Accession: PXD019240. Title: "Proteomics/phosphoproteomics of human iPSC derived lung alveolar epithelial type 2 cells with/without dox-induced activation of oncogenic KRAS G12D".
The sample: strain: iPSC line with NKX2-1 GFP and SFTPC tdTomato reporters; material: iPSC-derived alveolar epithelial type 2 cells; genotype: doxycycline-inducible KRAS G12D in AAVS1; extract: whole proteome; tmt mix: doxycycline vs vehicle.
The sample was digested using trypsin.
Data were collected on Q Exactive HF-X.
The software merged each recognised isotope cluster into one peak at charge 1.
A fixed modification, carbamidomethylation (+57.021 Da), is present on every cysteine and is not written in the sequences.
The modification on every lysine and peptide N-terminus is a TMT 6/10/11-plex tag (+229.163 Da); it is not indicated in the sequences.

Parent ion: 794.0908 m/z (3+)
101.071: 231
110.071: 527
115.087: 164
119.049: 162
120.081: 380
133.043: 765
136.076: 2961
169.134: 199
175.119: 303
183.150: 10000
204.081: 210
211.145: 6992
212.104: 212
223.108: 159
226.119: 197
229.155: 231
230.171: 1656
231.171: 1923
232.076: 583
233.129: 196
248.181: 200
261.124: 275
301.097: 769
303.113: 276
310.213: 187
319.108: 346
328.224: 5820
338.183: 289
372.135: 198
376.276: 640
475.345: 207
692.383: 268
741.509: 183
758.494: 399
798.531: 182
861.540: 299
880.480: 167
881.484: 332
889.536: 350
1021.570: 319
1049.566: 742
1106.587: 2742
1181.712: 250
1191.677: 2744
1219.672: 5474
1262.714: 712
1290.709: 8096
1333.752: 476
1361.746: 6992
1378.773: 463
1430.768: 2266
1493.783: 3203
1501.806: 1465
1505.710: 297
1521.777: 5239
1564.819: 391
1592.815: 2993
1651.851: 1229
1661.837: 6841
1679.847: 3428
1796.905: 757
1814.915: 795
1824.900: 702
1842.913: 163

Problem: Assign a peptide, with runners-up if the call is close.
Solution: GKNMCGLAACASYPIPLV
Probability: 0.99

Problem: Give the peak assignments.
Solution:
183.150,internal-PI-CO
1290.709,b8
211.145,internal-PI
1361.746,b9
1661.837,b12-H2O
328.224,y3
1219.672,b7
1521.777,b10
1679.847,b12
1493.783,a10
1592.815,b11
136.076,imm. Y
1191.677,a7
1106.587,b6
231.171,y2
230.171,intact tag
1651.851,a12
1814.915,a13
301.097,internal-CAS-H2O
133.043,imm. C(cam)
1049.566,b5
1262.714,a8
1824.900,b13-H2O
232.076,internal-AC
1333.752,a9
758.494,b3
1564.819,a11
889.536,b4
319.108,internal-CAS
1021.570,a5
861.540,a4
303.113,internal-AAC
261.124,internal-YP
204.081,internal-AC-CO
233.129,internal-YP-CO
310.213,y3-H2O
1842.913,b13

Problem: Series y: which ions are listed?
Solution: y2 and y3.

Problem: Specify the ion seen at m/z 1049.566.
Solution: The ion at m/z 1049.566 is b5, corresponding to the first 5 residues (GKNMC), charge 1+.